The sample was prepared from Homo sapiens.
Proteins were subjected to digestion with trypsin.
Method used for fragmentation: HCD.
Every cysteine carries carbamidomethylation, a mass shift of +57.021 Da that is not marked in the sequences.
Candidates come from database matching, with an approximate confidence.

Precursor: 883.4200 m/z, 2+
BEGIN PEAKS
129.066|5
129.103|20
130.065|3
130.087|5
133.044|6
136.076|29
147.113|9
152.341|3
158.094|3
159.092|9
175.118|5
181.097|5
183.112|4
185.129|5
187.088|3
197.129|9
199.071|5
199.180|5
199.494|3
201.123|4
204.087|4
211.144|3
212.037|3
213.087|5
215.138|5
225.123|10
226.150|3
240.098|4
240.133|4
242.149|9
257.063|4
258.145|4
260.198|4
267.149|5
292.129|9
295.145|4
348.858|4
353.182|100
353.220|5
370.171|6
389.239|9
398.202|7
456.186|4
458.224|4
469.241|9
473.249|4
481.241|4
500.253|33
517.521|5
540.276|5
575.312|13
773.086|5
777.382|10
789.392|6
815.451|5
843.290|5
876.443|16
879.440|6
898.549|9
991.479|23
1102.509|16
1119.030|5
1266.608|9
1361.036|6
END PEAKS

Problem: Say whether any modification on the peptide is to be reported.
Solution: Yes. Modification entry: cyclisation to pyroglutamate on the N-terminus.

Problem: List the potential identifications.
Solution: (-17.03)-QLQFFQDVSDWLEK (probable)

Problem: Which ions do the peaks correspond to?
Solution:
m/z 353.182: b3
m/z 500.253: b4
m/z 991.479: y8
m/z 129.103: y1-H2O
m/z 1102.509: y9-NH3
m/z 876.443: y7
m/z 575.312: y4
m/z 777.382: y6
m/z 225.123: b2
m/z 147.113: y1
m/z 242.149: int LQ
m/z 389.239: y3
m/z 197.129: a2
m/z 1266.608: y10
m/z 159.092: immonium W
m/z 267.149: int FF-CO
m/z 130.087: y1-NH3
m/z 258.145: y2-H2O
m/z 295.145: int FF

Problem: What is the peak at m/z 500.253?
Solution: The peak at m/z 500.253 is b4: the first 4 residues (QLQF), charge 1+.